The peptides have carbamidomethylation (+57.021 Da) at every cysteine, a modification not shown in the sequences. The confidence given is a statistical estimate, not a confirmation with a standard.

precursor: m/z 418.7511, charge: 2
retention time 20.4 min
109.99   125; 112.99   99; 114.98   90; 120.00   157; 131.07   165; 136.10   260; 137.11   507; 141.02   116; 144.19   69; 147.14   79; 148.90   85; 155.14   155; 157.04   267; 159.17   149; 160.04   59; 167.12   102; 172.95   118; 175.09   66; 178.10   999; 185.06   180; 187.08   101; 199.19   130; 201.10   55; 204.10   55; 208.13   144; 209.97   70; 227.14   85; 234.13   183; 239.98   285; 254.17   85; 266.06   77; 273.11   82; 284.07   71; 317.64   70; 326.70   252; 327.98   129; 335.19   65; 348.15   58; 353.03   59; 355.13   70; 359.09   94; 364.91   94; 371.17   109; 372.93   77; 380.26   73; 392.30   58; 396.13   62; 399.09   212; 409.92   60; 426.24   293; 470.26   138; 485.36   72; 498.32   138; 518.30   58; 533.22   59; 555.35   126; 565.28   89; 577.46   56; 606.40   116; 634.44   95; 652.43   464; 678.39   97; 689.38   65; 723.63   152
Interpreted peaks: 137.11 [y1-H2O], 155.14 [y1], 157.04 [a2], 167.12 [b2-H2O], 185.06 [b2], 254.17 [y2 or a3], 326.70 [y6++], 409.92 [prec-H2O++], 426.24 [y4], 555.35 [y5], 565.28 [b6-H2O], 652.43 [y6], 723.63 [y7]
Leading candidate: IAPETAVK[Label:13C(6)15N(2)], probability 0.99
PTMs: a heavy SILAC label on K8
Intensity explained: 31%
Bond coverage: 5 of 7
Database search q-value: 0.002
Protein: Mitochondrial adenyl nucleotide antiporter SLC25A24 (SLC25A24, Q6NUK1)
Order not fixed by the main ion series: T5-V7

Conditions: Sample: Homo sapiens. Conditions of this sample: strain: HEK293 Flp-In T-REx; material: whole cell lysate; medium: SILAC DMEM high glucose with 10% dialyzed FBS; time: 72 h after siRNA transfection; silac mix: TRABD siRNA versus non-targeting siRNA. The enzyme used for digestion was trypsin. Instrument: Orbitrap Ascend (fragmentation by HCD). Low-resolution MS/MS; allow 0.5 m/z on fragment masses.